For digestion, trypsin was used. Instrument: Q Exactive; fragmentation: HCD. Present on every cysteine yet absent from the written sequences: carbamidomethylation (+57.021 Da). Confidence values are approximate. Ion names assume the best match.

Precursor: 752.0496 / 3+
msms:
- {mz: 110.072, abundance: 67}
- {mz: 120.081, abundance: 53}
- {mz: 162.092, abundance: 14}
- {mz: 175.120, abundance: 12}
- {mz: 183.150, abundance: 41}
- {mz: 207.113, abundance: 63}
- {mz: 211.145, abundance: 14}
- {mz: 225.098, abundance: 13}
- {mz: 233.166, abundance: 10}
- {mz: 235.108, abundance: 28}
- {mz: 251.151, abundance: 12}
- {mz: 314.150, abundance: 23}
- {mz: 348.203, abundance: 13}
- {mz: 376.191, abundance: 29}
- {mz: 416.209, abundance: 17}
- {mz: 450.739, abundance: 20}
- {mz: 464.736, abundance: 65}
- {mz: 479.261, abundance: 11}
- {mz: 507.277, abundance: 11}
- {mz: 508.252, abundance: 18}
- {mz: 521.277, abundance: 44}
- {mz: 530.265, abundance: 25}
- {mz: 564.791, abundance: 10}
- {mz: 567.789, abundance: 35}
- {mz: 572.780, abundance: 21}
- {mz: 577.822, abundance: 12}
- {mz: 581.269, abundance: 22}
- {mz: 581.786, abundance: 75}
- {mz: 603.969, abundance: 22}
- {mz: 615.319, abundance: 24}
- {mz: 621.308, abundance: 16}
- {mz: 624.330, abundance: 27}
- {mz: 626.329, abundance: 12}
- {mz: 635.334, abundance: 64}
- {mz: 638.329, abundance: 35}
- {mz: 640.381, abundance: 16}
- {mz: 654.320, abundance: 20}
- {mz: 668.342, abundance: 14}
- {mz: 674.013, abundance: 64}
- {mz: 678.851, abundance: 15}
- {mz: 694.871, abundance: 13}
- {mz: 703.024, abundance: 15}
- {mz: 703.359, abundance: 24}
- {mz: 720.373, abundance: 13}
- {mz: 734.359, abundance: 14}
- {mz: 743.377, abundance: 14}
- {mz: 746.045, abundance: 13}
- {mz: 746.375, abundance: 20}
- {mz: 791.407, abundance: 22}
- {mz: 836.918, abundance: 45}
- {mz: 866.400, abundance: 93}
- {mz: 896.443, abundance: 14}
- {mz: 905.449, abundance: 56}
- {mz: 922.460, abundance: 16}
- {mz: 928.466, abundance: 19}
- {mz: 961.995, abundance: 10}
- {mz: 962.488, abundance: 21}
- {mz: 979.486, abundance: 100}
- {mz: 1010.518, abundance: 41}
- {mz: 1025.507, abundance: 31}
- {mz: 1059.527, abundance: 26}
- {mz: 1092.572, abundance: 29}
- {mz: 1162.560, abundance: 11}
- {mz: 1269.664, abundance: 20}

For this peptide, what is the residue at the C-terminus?
That is arginine (R).

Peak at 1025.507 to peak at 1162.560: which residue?
The gap equals 137.053 and corresponds to histidine (H), which has a residue mass of 137.059.

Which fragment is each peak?
mz,ion
175.120,y1
654.320,y6
376.191,y7(2+)
866.400,y8
979.486,y9
1092.572,y10
615.319,y11(2+)
836.918,y15(2+)
905.449,y16(2+)
961.995,y17(2+)
1010.518,y18(2+)
674.013,y18(3+)
703.024,y19(3+)
235.108,b2
1025.507,b9
1162.560,b10
581.786,b10(2+)
638.329,b11(2+)
694.871,b12(2+)
720.373,y13-H2O(2+)
896.443,y16-H2O(2+)
314.150,b3-H2O
572.780,b10-H2O(2+)
743.377,b13-H2O(2+)
207.113,a2
746.045,p-H2O(3+)
746.375,p-NH3(3+)
183.150,PI-CO internal
211.145,PI internal
225.098,HS internal
251.151,IH internal
348.203,PIH internal
479.261,LDHL internal
110.072,immonium H
120.081,immonium F
703.359,y19(3+) M+1

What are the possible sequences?
FSPIHSQLDHLLDPSSFTGR (confidence 0.99)